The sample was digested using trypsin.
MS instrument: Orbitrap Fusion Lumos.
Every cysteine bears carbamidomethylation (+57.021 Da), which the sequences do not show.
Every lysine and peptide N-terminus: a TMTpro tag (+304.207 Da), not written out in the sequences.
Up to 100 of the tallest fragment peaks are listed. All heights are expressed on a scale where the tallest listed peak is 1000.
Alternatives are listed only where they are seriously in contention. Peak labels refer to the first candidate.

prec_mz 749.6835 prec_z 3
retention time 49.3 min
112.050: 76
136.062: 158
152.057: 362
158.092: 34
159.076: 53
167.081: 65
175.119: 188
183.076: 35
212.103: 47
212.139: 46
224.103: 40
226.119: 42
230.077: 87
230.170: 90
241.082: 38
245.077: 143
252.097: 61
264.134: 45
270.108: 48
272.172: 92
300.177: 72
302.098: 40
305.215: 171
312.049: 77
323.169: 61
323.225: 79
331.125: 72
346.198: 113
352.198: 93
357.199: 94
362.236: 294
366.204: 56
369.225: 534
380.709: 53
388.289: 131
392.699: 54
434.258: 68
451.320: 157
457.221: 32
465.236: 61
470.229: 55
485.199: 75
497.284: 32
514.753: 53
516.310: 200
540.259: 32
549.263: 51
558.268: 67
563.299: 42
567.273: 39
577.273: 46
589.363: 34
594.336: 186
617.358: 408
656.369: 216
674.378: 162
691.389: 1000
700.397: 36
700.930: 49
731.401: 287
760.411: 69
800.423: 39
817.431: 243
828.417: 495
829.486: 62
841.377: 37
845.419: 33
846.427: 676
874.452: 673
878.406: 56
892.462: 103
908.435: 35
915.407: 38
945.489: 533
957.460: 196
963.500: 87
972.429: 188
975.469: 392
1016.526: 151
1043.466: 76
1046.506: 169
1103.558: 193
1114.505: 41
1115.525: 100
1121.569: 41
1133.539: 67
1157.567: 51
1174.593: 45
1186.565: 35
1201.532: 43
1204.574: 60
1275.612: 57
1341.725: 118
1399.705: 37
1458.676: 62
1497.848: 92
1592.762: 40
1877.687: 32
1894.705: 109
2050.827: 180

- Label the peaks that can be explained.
  y1-NH3 at 158.092; internal GT at 159.076; y1 at 175.119; internal PQ at 226.119; internal GGD at 230.077; internal DE at 245.077; y2 at 272.172; internal GDE at 302.098; tag ion at 305.215; internal PPQ at 323.169; internal TGGD at 331.125; y6^2+ at 346.198; y3-NH3 at 352.198; b1 at 362.236; y3 at 369.225; y7-H3PO4^2+ at 380.709; internal PGTGGD at 485.199; y4 at 497.284; b3 at 516.310; a4 at 589.363; y5 at 594.336; b4 at 617.358; b5-H2O at 656.369; b5 at 674.378; y6 at 691.389; b6 at 731.401; y7-H3PO4 at 760.411; y8-H3PO4 at 817.431; b7-H2O at 828.417; b7 at 846.427; y9-H3PO4 at 874.452; y8 at 915.407; y10-H3PO4 at 945.489; b8-H2O at 957.460; y9 at 972.429; b8 at 975.469; y11-H3PO4 at 1016.526; y10 at 1043.466; b9 at 1046.506; y12-H3PO4 at 1103.558; y11 at 1114.505; b10-H2O at 1115.525; b10 at 1133.539; y13-H3PO4 at 1174.593; b11-H2O at 1186.565; y12 at 1201.532; b11 at 1204.574; b12 at 1275.612; b15-H3PO4 at 1458.676

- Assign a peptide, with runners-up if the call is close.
  GPGTGGDEASAAGGS(+79.97)PPQPPR [confident, 99%]

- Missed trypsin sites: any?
  Count: 0.

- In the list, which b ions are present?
  b1, b3, b4, b5, b6, b7, b8, b9, b10, b11 and b12.

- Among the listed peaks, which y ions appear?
  y1, y2, y3, y4, y5, y6, y8, y9, y10, y11 and y12.